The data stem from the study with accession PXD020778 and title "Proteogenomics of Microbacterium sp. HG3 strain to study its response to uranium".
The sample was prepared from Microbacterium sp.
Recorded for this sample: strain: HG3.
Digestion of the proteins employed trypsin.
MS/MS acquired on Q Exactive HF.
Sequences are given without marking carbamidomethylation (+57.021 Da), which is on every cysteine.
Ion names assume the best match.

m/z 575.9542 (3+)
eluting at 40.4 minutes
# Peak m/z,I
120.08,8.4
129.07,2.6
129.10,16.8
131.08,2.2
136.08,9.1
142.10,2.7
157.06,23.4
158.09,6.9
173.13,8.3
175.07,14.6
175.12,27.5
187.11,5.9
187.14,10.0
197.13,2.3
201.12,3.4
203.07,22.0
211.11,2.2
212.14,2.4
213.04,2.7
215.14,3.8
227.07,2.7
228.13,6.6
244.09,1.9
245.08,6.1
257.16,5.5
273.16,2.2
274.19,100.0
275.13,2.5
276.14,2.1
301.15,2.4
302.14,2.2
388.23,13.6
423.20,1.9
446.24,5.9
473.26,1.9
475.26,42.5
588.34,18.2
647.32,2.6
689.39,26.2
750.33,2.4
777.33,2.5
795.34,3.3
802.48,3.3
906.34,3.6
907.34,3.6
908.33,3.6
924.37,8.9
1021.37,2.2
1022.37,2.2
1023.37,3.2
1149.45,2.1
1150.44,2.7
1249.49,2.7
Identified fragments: 120.08 F immonium; 158.09 y1-NH3; 173.13 internal-IS-CO; 175.12 y1; 187.14 internal-LT-CO; 197.13 internal-LT-H2O; 201.12 internal-IS; 212.14 b2-CH4SO; 215.14 internal-LT; 227.07 internal-DE-H2O; 244.09 internal-QD; 245.08 internal-DE; 257.16 y2-NH3; 274.19 y2; 276.14 b2; 301.15 internal-SGGV; 388.23 y4; 423.20 b3; 475.26 y5; 588.34 y6; 689.39 y7; 777.33 b6-H2O; 795.34 b6; 802.48 y8; 907.34 b7-NH3; 924.37 b7
Putative peptide: M[+15.9949]KFEQDELTISGGVR [almost certain]
Monoisotopic mass: 1724.8403 Da
Backbone bonds with an ion: 10 of 14
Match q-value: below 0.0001